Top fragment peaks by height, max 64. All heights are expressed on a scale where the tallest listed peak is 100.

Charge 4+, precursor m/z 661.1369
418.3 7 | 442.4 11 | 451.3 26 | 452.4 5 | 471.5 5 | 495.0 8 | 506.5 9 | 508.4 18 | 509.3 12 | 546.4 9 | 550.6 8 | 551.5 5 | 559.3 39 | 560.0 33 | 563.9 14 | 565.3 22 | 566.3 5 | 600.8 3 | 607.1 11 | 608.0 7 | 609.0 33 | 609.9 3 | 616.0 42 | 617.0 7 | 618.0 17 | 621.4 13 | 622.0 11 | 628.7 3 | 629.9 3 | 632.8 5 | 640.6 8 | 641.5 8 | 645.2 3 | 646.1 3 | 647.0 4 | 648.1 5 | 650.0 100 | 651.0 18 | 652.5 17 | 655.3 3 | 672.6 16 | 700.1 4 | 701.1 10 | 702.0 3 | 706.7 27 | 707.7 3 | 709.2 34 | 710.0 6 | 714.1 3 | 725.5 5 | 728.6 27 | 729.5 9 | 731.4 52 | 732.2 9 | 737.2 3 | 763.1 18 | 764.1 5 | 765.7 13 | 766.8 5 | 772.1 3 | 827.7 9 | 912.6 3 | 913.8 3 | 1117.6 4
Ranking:
1) (+304.21)-IQLSNQELLGDDQK(+304.21)K(+304.21) - 0.99
Modified residues: a TMTpro tag on the N-terminus, a TMTpro tag on K14 and a TMTpro tag on K15
Formula: C97[13C]21H200N24[15N]6O36
Calculated mass: 2640.5268 Da
Mass error: -3.1 ppm
Share of listed intensity explained: 47%
Source protein: Centrosome-associated protein 350 (CEP350, Q5VT06)
Residues: 2781-2795
Measured neutral mass: 2640.518 Da
Fragment matches:
650.0: y6 2+
616.0: b8 2+
559.3: b7 2+
728.6: b4-H2O
706.7: y7 2+
451.3: y1
763.1: y8 2+
672.6: b9 2+
563.9: y4 2+
621.4: y5 2+
442.4: y2 2+
607.1: b8-H2O 2+
701.1: b10 2+
827.7: y9 2+
506.5: y3 2+
546.4: b2
418.3: b1
452.4: y1 isotope
1117.6: b7

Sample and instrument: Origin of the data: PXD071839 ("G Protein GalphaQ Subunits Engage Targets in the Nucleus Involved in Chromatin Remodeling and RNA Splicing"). The sample was prepared from Homo sapiens. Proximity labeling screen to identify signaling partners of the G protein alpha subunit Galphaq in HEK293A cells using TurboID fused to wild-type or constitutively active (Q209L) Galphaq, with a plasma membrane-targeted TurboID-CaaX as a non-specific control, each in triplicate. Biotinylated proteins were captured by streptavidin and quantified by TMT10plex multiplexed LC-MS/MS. The protease here was trypsin. MS instrument: Orbitrap Fusion | fragmentation: CID. MS2 resolution: low (0.5 m/z tolerance).